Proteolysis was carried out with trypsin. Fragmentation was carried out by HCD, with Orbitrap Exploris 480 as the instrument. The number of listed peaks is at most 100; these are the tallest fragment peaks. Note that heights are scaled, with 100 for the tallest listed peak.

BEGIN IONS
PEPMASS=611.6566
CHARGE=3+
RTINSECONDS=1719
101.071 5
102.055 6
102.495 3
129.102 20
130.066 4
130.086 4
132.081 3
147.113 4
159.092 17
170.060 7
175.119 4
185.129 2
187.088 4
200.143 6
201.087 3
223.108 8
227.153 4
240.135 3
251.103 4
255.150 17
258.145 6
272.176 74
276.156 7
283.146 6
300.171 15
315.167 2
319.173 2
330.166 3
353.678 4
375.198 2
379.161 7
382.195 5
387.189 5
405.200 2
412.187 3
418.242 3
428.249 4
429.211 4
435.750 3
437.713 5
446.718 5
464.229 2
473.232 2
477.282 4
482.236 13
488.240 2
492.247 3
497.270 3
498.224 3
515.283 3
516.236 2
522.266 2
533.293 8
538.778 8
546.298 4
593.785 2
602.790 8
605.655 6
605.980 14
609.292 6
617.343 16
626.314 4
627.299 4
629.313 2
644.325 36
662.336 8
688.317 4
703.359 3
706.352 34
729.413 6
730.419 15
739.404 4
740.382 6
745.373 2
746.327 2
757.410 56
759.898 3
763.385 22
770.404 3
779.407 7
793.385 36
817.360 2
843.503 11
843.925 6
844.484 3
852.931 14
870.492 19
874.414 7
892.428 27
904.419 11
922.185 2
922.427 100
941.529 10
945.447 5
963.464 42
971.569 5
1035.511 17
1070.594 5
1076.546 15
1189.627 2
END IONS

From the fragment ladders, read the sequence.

For precursor m/z 611.6566 and charge 3+: neutral mass 1831.948 Da.

The y series is read from the C-terminus and starts from water plus a proton (19.018):
y1 147.113: +128.095 = K
y2 276.156: +129.043 = E
y3 405.200: +129.044 = E
y4 533.293: +128.093 = K
y5 662.336: +129.043 = E
y6 763.385: +101.049 = T
y7 892.428: +129.043 = E
y8 963.464: +71.036 = A
y9 1076.546: +113.082 = L/I
y10 1189.627: +113.081 = L/I
What remains between the final y ion and the whole peptide (MH+)? 643.33 = a gap, not read here

Stepping through the b ions from the N-terminus, beginning from a proton (1.007):
b? 315.167: +314.160 = a gap that could be K + W
b? 428.249: +113.082 = L/I
b? 515.283: +87.034 = S
b? 644.325: +129.042 = E
b? 757.410: +113.085 = L/I
b? 870.492: +113.082 = L/I
b? 941.529: +71.037 = A

What the steps support is [314.160]LSELLAETEKEEK; they leave the rest open. L stands for leucine or isoleucine, which have the same mass.

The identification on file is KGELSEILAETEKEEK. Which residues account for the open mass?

Gap 314.160 -> KGE (314.159)
The whole peptide comes to 1831.941 Da, against 1831.948 measured.

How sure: 99%
Annotated peaks: b7+ = 757.41, y8+ = 963.46, b6+ = 644.33, y7+ = 892.43, y6+ = 763.39, y1-H2O+ = 129.10, b8+ = 870.49, y9+ = 1076.55, precursor-NH3+++ = 605.98, y15++ = 852.93, y8++ = 482.24, b9+ = 941.53, y9++ = 538.78, y5+ = 662.34, y4+ = 533.29, y2+ = 276.16, b14++ = 779.41, y7-H2O+ = 874.41, E immonium = 102.06, a7+ = 729.41, b5++ = 258.15, b7-NH3+ = 740.38, b15++ = 843.93, precursor-H2O+++ = 605.66, y8-H2O+ = 945.45, y7-H2O++ = 437.71, y6++ = 382.20, y3-H2O+ = 387.19, y7++ = 446.72, b7-H2O+ = 739.40, y1+ = 147.11, b6-NH3+ = 627.30, b6-H2O+ = 626.31, y1-NH3+ = 130.09, b4+ = 428.25, y2-NH3++ = 130.07, b5+ = 515.28, b5-H2O+ = 497.27, y13++ = 759.90, y12++ = 703.36, b14-H2O++ = 770.40, b8++ = 435.75, int ELS = 330.17, int AE = 201.09, y10+ = 1189.63, y3+ = 405.20, b3+ = 315.17, y6-H2O+ = 745.37, y8-H2O++ = 473.23, int LA = 185.13
Likely co-fragmented peptide: WIESPSFAER/2 at m/z 611.30, with y1+ = 175.12, b2+ = 300.17, y3+ = 375.20, b3+ = 429.21, y4+ = 522.27, y6+ = 706.35, y7+ = 793.39, y8+ = 922.43, y9+ = 1035.51